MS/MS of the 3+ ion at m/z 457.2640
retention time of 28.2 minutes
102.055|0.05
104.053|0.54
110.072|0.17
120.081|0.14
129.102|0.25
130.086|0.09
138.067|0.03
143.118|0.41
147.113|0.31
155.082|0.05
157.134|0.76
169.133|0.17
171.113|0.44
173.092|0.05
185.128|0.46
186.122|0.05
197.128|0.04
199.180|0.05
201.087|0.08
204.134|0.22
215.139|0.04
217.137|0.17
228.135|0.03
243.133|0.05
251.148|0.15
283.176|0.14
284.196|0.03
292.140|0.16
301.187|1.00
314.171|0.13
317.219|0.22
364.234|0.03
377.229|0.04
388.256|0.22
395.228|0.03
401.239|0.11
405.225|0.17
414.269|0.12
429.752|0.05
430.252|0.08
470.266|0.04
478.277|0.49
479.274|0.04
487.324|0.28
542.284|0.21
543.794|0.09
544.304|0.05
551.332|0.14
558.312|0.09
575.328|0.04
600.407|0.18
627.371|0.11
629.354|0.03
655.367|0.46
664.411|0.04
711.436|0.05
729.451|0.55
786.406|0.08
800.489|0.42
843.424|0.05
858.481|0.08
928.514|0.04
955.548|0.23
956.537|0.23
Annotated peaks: 147.113 [y1] | 204.134 [y2] | 301.187 [y3] | 414.269 [y4] | 551.332 [y5] | 664.411 [y6] | 401.239 [y7²⁺] | 858.481 [y8] | 429.752 [y8²⁺] | 955.548 [y9] | 478.277 [y9²⁺] | 543.794 [y10²⁺] | 171.113 [b2] | 284.196 [b3] | 129.102 [y1-H2O] | 130.086 [y1-NH3] | 186.122 [y2-H2O] | 283.176 [y3-H2O] | 143.118 [a2] | 155.082 [int(PG)] | 251.148 [int(HI)] | 292.140 [int(PGH)] | 364.234 [int(IHL)] | 405.225 [int(PGHI)] | 542.284 [int(PGHIH)] | 655.367 [int(PGHIHL)] | 104.053 [Imm-M] | 110.072 [Imm-H]
Match: IGIMPGHIHLPGK
P(correct): 0.99
Modified residues: none
Bonds covered: 11 of 12
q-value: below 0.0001
Precursor neutral mass: 1368.770 Da
Order not shown by the fragments: I1-G2

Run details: The proteins underwent trypsin digestion. Spectra were acquired on Q Exactive.